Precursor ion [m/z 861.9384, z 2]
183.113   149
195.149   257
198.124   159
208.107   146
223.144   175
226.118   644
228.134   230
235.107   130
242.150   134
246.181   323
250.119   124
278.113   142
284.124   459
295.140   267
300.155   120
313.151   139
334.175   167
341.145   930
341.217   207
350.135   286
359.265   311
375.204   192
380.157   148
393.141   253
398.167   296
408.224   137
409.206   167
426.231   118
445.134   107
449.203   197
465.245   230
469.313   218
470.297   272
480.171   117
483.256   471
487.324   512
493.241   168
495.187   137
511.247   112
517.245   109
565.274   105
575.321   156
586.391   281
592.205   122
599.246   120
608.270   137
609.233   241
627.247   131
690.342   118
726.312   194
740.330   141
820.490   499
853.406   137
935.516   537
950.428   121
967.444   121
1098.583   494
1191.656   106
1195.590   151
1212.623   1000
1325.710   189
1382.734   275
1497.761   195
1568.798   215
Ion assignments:
246.181  y(2) +VK
359.265  y(3) +L
487.324  y(4) +Q
586.391  y(5) +V
820.490  y(7) +SF
935.516  y(8) +D
1098.583  y(9) +Y
1212.623  y(10) +N
1325.710  y(11) +I
1382.734  y(12) +G
1497.761  y(13) +D
1568.798  y(14) +A
226.118  b(3) +GPA
341.145  b(4) +D
398.167  b(5) +G
511.247  b(6) +I
469.313  y(4)-H2O
470.297  y(4)-NH3
1195.590  y(10)-NH3
208.107  b(3)-H2O
380.157  b(5)-H2O
493.241  b(6)-H2O
608.270  b(7)-NH3
198.124  a(3)
313.151  a(4)
483.256  a(6)
228.134  internal-IN
235.107  internal-SF
242.150  internal-QL
250.119  internal-NY-CO
278.113  internal-NY
284.124  internal-PAD
334.175  internal-SFV
341.217  internal-VQL
350.135  internal-DSF
375.204  internal-FVQ
393.141  internal-NYD
449.203  internal-DSFV
480.171  internal-NYDS
Proposed peptide: GPADGINYDSFVQLVK
Certainty: confident
Competing matches: none
Intensity explained: 75%
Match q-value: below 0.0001
Organism: Chlorobaculum tepidum
Order not fixed by the main ion series: G1-P2, S10-F11, V15-K16

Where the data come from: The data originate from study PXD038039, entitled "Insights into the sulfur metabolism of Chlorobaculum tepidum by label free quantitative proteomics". The sample was taken from Chlorobaculum tepidum TLS. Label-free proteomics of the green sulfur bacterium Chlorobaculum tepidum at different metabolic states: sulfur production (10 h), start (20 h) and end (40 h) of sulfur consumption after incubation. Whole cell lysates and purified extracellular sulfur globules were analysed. The proteins underwent trypsin digestion. Fragmented using HCD.